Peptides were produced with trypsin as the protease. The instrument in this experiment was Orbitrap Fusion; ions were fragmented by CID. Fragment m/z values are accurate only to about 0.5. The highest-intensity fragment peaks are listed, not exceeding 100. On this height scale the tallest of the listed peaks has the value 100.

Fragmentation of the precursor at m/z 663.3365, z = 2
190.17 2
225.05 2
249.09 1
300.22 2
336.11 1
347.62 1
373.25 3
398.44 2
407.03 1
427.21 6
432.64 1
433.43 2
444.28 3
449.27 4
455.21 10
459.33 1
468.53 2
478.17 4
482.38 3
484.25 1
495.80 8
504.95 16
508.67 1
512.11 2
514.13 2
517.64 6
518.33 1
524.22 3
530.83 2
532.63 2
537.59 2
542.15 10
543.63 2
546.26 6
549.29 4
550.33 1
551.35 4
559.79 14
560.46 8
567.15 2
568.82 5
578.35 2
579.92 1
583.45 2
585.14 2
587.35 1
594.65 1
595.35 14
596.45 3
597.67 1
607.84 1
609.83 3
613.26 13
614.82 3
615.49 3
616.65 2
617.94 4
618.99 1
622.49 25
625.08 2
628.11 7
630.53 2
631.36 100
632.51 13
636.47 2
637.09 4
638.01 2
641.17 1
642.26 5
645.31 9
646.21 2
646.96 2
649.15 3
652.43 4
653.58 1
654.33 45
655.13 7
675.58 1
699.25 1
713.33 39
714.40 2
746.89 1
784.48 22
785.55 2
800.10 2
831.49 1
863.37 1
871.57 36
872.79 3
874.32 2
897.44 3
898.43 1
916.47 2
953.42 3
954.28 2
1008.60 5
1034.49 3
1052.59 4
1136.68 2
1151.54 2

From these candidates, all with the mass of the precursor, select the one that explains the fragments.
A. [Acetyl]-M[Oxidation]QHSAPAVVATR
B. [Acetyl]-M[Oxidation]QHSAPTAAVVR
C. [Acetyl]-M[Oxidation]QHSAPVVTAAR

Select B ([Acetyl]-M[Oxidation]QHSAPTAAVVR). Compare the matched b and y ions: 14 for A, 17 for B and 14 for C.

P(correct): 99%
Marked peaks: 373.25 y(3); 444.28 y(4); 455.21 b(3); 504.95 y(10) 2+; 524.22 b(4)-H2O; 542.15 b(4); 559.79 y(11)-H2O 2+; 568.82 y(11) 2+; 595.35 b(5)-H2O; 596.45 b(5)-H2O isotope; 613.26 b(5); 654.33 precursor-H2O 2+; 713.33 y(7); 714.40 y(7) isotope; 784.48 y(8); 785.55 y(8) isotope; 871.57 y(9); 953.42 b(9); 954.28 b(9) isotope; 1008.60 y(10); 1034.49 b(10)-H2O; 1052.59 b(10); 1136.68 y(11); 1151.54 b(11)